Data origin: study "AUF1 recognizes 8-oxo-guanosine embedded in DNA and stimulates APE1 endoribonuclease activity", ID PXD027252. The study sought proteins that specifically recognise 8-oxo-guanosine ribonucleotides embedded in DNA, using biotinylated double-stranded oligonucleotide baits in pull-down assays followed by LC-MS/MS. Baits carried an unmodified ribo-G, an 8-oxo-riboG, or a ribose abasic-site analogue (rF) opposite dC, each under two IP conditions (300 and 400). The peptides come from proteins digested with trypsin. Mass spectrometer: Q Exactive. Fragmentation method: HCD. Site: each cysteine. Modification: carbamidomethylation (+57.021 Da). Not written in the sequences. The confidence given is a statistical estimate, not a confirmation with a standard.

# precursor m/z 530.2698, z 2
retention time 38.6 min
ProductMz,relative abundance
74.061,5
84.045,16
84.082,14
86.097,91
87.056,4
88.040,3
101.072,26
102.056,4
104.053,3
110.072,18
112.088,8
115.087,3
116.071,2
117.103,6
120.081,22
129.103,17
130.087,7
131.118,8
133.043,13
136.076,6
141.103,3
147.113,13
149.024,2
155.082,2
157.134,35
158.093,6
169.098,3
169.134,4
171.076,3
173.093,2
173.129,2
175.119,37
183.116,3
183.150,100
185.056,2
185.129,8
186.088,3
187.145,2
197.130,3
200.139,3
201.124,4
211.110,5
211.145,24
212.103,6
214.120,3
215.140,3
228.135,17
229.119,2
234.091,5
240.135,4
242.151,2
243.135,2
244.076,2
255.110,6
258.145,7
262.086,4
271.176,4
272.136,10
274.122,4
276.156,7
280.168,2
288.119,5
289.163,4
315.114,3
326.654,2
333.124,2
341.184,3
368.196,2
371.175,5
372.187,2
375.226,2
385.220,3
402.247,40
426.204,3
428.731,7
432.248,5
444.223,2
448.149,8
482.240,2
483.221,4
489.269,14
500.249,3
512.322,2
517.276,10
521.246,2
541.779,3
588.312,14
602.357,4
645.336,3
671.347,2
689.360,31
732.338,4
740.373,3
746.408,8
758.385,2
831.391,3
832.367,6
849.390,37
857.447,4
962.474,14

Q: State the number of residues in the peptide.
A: 9 residues in total.

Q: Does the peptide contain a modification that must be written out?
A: No modifications to list.

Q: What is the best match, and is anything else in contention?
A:
1. PLCTADLNR [near certain]

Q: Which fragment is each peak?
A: 74.061 (imm. T), 86.097 (imm. L/I), 87.056 (imm. N), 88.040 (imm. D), 112.088 (imm. R-NH3), 133.043 (imm. C(cam)), 155.082 (internal TA-H2O), 158.093 (y1-NH3+), 173.093 (internal TA), 175.119 (y1+), 183.150 (a2+), 200.139 (internal LN-CO), 201.124 (internal DL-CO), 211.145 (b2+), 228.135 (internal LN), 229.119 (internal DL), 234.091 (internal CT-CO), 244.076 (internal CT-H2O), 262.086 (internal CT), 272.136 (y2-NH3+), 274.122 (internal LC), 288.119 (internal TAD), 289.163 (y2+), 315.114 (internal CTA-H2O), 333.124 (internal CTA), 371.175 (b3+), 385.220 (y3-NH3+), 402.247 (y3+), 448.149 (internal CTAD), 500.249 (y4-NH3+), 517.276 (y4+), 588.312 (y5+), 671.347 (y6-H2O+), 689.360 (y6+), 832.367 (y7-NH3+), 849.390 (y7+), 962.474 (y8+)